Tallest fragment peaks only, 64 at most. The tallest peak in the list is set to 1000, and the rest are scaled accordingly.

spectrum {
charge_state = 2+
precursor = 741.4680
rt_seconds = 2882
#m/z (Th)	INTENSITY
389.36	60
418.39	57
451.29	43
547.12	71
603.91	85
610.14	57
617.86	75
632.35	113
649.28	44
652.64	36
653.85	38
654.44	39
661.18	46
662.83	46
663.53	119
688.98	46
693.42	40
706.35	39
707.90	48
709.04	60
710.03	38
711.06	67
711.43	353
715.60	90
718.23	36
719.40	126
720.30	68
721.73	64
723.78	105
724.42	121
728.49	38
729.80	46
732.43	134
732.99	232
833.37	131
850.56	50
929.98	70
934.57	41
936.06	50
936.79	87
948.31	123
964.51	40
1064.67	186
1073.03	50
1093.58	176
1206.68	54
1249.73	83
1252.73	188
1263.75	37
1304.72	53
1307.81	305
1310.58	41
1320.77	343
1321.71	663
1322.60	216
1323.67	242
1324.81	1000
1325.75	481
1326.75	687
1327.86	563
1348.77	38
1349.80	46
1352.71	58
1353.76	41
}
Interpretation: (tmtpro)-LK(tmtpro)NEITR
Estimated probability: 95%
Mods: a TMTpro tag on the N-terminus and a TMTpro tag on K2; Theoretical neutral mass: 1480.9223 Da; Intensity explained: 15%; Protein match: Cullin-associated NEDD8-dissociated protein 1 (Cand1, Q6ZQ38); Protein positions: 619-625; Organism: Mus musculus
Assigned peaks:
- b6, 1307.81
- y6, 1064.67
- b4, 1093.58
- precursor-H2O^2, 732.43
- y5, 632.35
- a3, 936.79
- b5^2, 603.91
- y3, 389.36
- b1, 418.39
- b5, 1206.68
- b2, 850.56
- b3, 964.51

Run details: Taxon: Mus musculus. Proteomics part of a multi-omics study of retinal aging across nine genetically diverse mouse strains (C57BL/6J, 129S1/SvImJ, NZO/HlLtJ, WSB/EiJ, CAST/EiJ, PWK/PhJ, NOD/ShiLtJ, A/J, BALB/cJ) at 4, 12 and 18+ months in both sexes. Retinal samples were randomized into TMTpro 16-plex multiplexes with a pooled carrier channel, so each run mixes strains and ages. The sample: material: retina; mixed conditions: nine mouse strains at 4, 12 and 18 months, both sexes, plus pooled carrier channel. The digesting enzyme was trypsin. Instrument: Orbitrap Eclipse (fragmentation by CID). Fragment m/z values are accurate only to about 0.5.